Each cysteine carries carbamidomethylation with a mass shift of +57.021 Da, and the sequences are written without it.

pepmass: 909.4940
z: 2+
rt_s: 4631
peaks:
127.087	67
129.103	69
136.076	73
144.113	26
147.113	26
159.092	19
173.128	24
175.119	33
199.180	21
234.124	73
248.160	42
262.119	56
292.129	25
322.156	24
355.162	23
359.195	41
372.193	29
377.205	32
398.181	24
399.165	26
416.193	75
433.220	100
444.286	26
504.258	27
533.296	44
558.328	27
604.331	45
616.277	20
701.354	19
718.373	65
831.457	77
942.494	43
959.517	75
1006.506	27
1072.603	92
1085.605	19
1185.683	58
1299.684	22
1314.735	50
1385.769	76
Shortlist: {"NFK(+43.01)AELLQLNAGVETK": "strong"}
PTMs: carbamylation on K3; Elemental formula: C80H132N22O26; Calculated monoisotopic mass: 1816.9683 Da; Precursor mass error: +2.8 ppm; Explained intensity: 68%; Bonds covered: 13 of 15; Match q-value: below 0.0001; Order not shown by the fragments: N1-F2, G12-V13
Labelled peaks:
y1-H2O: 129.103
y1: 147.113
a2: 234.124
y2: 248.160
b2: 262.119
y3-H2O: 359.195
y3: 377.205
b3-NH3: 416.193
b3: 433.220
b4: 504.258
y5: 533.296
y6: 604.331
b5-NH3: 616.277
y7: 718.373
y8: 831.457
y9-NH3: 942.494
y9: 959.517
y10: 1072.603
y11: 1185.683
y12: 1314.735
y13: 1385.769

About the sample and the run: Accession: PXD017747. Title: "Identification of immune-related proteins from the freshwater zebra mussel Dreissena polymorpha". Sample species: Dreissena polymorpha. The digesting enzyme was trypsin. These spectra were measured on Q Exactive HF.